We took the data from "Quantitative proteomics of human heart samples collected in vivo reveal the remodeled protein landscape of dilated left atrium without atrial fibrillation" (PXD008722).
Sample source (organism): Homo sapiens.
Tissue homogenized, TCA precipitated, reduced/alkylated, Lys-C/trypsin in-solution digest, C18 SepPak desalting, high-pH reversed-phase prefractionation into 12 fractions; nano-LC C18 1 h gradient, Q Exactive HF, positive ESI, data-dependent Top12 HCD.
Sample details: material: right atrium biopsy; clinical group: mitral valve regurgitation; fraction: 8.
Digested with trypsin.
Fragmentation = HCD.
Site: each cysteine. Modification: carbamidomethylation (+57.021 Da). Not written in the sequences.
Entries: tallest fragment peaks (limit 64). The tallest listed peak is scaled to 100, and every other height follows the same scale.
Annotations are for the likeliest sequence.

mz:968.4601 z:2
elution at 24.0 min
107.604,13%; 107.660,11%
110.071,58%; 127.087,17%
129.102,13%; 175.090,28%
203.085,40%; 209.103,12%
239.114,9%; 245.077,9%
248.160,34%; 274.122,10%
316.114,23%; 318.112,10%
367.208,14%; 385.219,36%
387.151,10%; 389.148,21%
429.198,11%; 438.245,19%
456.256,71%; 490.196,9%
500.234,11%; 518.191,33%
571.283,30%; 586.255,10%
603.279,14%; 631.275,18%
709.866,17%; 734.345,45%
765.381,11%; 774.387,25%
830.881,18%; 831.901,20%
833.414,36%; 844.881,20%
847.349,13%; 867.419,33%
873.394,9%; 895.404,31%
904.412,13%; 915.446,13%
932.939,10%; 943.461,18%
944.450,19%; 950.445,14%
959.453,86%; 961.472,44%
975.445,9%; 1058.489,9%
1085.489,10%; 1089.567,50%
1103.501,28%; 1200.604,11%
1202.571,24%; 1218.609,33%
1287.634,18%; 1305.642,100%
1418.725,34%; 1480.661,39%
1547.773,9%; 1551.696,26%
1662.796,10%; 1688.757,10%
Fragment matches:
- 110.071: H immonium
- 129.102: y1-H2O
- 175.090: a2
- 203.085: b2
- 209.103: int AH
- 239.114: int HT
- 245.077: int DE
- 248.160: y2
- 274.122: b3
- 316.114: int ADE
- 318.112: int MAD
- 367.208: y3-H2O
- 385.219: y3
- 389.148: b4
- 429.198: int ADEL
- 438.245: y4-H2O
- 456.256: y4
- 490.196: a5
- 518.191: b5
- 571.283: y5
- 603.279: a6
- 631.275: b6
- 709.866: y12++
- 734.345: y6
- 765.381: y13-H2O++
- 774.387: y13++
- 831.901: y14++
- 833.414: y7
- 844.881: b15++
- 847.349: b8
- 867.419: y15++
- 895.404: b16++
- 932.939: y16++
- 943.461: y8-H2O
- 944.450: y8-NH3
- 959.453: parent-H2O++
- 961.472: y8
- 975.445: b9
- 1085.489: b10-H2O
- 1089.567: y9
- 1103.501: b10
- 1200.604: y10-H2O
- 1202.571: b11
- 1218.609: y10
- 1287.634: y11-H2O
- 1305.642: y11
- 1418.725: y12
- 1480.661: b13
- 1547.773: y13
- 1551.696: b14
- 1662.796: y14
- 1688.757: b15
First choice: AMADELSEKQVYDAHTK 99%
Modifications: none; Molecular formula: C82H130N22O30S; Precursor mass error: +0.6 ppm; Explained intensity: 90%; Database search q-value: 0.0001; Source protein: Caveolin-1 (CAV1, Q03135); Protein's organism: Homo sapiens; Residues whose order the peaks leave open: none